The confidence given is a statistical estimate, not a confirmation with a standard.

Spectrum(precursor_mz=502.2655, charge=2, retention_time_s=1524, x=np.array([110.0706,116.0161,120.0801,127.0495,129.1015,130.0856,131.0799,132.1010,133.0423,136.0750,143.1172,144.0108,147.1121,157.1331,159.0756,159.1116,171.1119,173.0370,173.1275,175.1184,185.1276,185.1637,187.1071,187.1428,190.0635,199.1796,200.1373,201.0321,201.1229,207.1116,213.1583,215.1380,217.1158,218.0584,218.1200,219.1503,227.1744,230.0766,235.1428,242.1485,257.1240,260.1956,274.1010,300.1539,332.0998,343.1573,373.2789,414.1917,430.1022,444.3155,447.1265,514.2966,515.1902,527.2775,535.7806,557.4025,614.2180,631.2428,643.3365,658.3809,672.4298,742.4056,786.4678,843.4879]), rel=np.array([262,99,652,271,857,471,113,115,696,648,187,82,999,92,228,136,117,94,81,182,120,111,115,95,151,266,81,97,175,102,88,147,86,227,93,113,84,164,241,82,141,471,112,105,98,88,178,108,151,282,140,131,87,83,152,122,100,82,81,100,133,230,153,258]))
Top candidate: C[Carbamidomethyl]GNDIALIK (99%)
Modifications: carbamidomethylation on C1
Calculated monoisotopic mass: 1002.5168 Da
Backbone bonds with an ion: 8 of 8
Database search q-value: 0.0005
Precursor neutral mass: 1002.516 Da
Order not shown by the fragments: none
What each peak is:
129.10,y1-H2O
130.09,y1-NH3
133.04,a1
147.11,y1
190.06,a2
218.06,b2
260.20,y2
300.15,DIA internal
332.10,b3
343.16,NDI internal
373.28,y3
430.10,b4-NH3
444.32,y4
447.13,b4
557.40,y5
614.22,b6-NH3
631.24,b6
672.43,y6
786.47,y7
843.49,y8

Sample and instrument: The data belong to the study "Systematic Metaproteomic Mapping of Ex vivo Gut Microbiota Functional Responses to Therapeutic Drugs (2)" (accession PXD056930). Recorded for this sample: organism: human gut metagenome; material: feces (ex vivo cultured gut microbiota). Cleaved with trypsin. Peptides were fragmented with HCD and the spectra were recorded on Orbitrap Exploris 480.